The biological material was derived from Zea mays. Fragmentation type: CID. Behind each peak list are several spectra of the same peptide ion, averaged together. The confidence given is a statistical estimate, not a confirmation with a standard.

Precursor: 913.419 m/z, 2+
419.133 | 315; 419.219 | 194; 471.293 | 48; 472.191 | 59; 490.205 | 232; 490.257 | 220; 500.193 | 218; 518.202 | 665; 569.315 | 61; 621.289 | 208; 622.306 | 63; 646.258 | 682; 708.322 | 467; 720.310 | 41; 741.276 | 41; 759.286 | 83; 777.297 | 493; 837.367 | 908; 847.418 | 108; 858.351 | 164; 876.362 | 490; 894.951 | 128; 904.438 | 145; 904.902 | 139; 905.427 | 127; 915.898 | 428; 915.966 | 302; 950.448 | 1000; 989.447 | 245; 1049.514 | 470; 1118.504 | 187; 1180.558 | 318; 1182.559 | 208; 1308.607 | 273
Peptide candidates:
* SSEDVQMVIESMASQGK (confidence 99%)
Mods: none | Formula: C73H124N20O30S2 | Backbone bonds with an ion: 10 of 16 | Protein's organism: Zea mays
Identified fragments: 419.13 = b4; 419.22 = y4; 472.19 = internal-EDVQ; 490.21 = a5; 490.26 = y5; 500.19 = b5-H2O; 518.20 = b5; 621.29 = y6; 646.26 = b6; 708.32 = y7; 759.29 = b7-H2O; 777.30 = b7; 837.37 = y8; 858.35 = b8-H2O; 876.36 = b8; 904.90 = parent-NH3++; 950.45 = y9; 989.45 = b9; 1049.51 = y10; 1180.56 = y11; 1308.61 = y12